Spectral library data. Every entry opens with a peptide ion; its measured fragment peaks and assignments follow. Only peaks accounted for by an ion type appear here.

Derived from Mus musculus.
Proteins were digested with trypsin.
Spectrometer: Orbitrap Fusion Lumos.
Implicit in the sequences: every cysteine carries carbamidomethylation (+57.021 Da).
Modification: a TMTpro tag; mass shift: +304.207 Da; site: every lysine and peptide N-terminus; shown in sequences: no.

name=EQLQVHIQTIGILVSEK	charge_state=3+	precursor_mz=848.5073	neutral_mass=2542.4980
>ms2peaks
- 110.072	999 [immonium H]
- 305.216	198 [whole tag]
- 451.324	437 [y1]
- 520.299	697 [b6(2+)]
- 576.842	193 [b7(2+)]
- 640.868	418 [b8(2+)]
- 667.398	401 [y3]
- 675.408	373 [b3]
- 682.387	352 [b9-H2O(2+)]
- 766.468	241 [y4]
- 803.462	650 [b4]
- 879.551	172 [y5]
- 902.527	831 [b5]
Reliability: near certain

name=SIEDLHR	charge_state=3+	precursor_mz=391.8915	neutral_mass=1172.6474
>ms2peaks
- 102.055	888 [immonium E]
- 110.072	819 [immonium H]
- 112.088	50 [immonium R-NH3]
- 156.593	274 [y2(2+)]
- 157.109	37 [y1-H2O]
- 158.093	117 [y1-NH3]
- 175.120	999 [y1]
- 213.135	154 [y3(2+)]
- 223.157	58 [int. LH-CO]
- 251.151	127 [int. LH]
- 294.171	83 [y2-H2O]
- 295.151	269 [y2-NH3]
- 305.215	369 [whole tag]
- 312.179	619 [y2]
- 326.165	92 [y5-H2O(2+)]
- 364.254	489 [a1]
- 366.181	60 [int. DLH]
- 408.238	43 [y3-NH3]
- 425.263	685 [y3]
- 477.337	286 [a2]
- 487.323	122 [b2-H2O]
- 505.333	555 [b2]
- 523.264	62 [y4-NH3]
- 540.292	708 [y4]
- 634.377	116 [b3]
- 651.327	218 [y5-H2O]
- 669.333	451 [y5]
- 749.404	165 [b4]
- 782.420	61 [y6]
Reliability: near certain